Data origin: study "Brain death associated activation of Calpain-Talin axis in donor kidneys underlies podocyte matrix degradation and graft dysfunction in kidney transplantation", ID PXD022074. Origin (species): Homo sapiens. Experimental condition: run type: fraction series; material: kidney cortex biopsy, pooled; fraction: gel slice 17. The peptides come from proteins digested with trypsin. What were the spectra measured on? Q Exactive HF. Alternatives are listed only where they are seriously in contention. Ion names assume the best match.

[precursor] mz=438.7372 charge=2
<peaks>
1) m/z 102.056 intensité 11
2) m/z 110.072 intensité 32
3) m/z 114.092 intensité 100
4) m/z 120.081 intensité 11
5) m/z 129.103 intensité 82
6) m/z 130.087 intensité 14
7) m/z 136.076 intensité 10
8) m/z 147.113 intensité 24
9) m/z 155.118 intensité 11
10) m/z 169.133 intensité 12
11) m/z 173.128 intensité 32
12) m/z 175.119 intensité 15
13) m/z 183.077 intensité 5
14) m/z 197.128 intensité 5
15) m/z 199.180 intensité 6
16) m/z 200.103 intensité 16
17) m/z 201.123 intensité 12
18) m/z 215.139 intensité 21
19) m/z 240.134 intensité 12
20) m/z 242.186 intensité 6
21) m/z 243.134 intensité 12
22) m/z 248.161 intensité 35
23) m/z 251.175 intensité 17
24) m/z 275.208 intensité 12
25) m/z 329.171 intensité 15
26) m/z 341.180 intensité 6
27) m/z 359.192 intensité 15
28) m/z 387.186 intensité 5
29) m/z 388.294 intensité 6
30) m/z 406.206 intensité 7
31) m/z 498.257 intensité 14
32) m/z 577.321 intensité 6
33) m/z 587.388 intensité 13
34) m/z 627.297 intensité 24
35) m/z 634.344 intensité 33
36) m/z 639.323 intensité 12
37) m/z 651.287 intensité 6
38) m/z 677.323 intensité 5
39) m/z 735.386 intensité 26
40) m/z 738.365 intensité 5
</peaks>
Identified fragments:
102.056 → E immonium
114.092 → a1
129.103 → y1-H2O
130.087 → y1-NH3
147.113 → y1
173.128 → int(SL-CO)
201.123 → int(SL)
215.139 → a2
243.134 → b2
248.161 → y2
359.192 → y3-H2O
387.186 → b4
577.321 → y5
634.344 → y6
735.386 → y7
Possible sequences:
1. [Acetyl]-VTGSLETK 0.90
Elemental formula: C37H65N9O15; Theoretical neutral mass: 875.4600 Da; Source protein: Non-selective voltage-gated ion channel VDAC1 (VDAC1, P21796); Residues: 54-61